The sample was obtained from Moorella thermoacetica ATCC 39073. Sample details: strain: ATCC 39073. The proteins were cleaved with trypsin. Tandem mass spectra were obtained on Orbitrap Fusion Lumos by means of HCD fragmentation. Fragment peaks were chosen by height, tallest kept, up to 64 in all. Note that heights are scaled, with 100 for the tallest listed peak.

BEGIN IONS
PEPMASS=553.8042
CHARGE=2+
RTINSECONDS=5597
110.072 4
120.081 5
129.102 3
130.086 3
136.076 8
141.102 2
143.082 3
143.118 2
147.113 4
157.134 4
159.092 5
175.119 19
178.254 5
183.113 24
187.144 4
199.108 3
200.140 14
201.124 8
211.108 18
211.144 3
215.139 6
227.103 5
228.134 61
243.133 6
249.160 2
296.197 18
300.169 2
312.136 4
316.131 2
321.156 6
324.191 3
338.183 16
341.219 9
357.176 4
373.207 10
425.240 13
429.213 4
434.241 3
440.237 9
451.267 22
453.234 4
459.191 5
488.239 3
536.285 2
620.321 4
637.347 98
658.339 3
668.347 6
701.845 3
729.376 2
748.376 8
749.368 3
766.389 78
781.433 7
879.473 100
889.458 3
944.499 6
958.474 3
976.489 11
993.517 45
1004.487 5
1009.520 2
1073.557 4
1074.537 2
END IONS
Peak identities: 136.08 is immonium Y, 159.09 is immonium W, 175.12 is y1, 200.14 is a2, 211.11 is b2-NH3, 215.14 is internal LE-CO, 228.13 is b2, 243.13 is internal LE, 300.17 is internal WL, 316.13 is internal EW, 321.16 is y2-NH3, 324.19 is b3-NH3, 338.18 is y2, 341.22 is b3, 357.18 is internal NLE, 429.21 is internal LEW, 434.24 is y3-NH3, 440.24 is y6^2+, 451.27 is y3, 453.23 is b4-NH3, 620.32 is y4-NH3, 637.35 is y4, 748.38 is y5-H2O, 749.37 is y5-NH3, 766.39 is y5, 879.47 is y6, 976.49 is y7-NH3, 993.52 is y7
Plausible peptides:
#1 LNLEWLYR (99%)
Elemental formula: C53H79N13O13
Calculated monoisotopic mass: 1105.5920 Da
Matched intensity: 75%
Bonds covered: 7 of 7
Precursor neutral mass: 1105.594 Da
Residues the ladder does not order: none